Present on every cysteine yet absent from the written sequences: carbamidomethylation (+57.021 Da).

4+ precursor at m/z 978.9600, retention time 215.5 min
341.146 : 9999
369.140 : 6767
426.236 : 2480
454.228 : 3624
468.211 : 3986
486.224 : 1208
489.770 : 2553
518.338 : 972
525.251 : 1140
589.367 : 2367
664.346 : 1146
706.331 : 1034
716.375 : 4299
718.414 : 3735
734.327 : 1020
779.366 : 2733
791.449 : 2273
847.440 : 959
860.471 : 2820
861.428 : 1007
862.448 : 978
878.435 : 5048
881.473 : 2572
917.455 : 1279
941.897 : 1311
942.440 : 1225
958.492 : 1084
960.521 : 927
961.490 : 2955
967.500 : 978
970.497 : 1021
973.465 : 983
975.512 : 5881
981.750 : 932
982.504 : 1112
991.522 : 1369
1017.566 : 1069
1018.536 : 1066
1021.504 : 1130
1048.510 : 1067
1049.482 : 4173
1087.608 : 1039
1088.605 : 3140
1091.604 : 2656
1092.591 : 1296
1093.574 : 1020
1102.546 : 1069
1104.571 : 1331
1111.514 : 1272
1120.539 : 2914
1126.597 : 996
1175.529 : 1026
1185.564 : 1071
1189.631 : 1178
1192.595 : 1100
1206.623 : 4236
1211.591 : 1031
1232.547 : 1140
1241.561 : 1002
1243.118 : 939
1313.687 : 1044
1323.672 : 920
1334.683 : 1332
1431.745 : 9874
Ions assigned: 341.146: int PQD, 369.140: b_3-18, 426.236: int SQIP, 454.228: int IPQD, 468.211: b_4-18, 486.224: b_4, 489.770: y_8^2+, 589.367: y_5, 716.375: y_12^2+, 718.414: y_6, 881.473: y_7, 960.521: y_8-18, 961.490: y_8-17, 1091.604: y_9, 1189.631: y_10-17, 1206.623: y_10, 1232.547: b_21-17^2+, 1334.683: y_11, 1431.745: y_12
Peptide call: EQEVLDCDCDMASVHHLLSQIPQDLPYETLISR isolated at M+1, probability 0.80; or EQEVLDCDCDMASVHHLLSQ[Deamidated]IPQDLPYETLISR, probability 0.10
Source protein: TBC1 domain family member 20 (TBC1D20, Q96BZ9); Protein positions: 262-294; Protein's organism: Homo sapiens; Measured neutral mass: 3911.811 Da (M+1 peak)

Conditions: Source organism: Homo sapiens. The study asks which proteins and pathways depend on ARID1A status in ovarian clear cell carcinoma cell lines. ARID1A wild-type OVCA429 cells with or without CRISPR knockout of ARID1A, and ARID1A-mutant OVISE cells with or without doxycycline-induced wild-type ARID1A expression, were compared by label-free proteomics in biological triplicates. Conditions of this sample: strain: OVISE; material: cultured cells; genotype: ARID1A mutant with tet-inducible wild-type ARID1A; treatment: vehicle (DMSO); time: 96 h; medium: RPMI 1640 with 10% fetal calf serum. The peptides come from proteins digested with trypsin. Fragment ions were generated by HCD.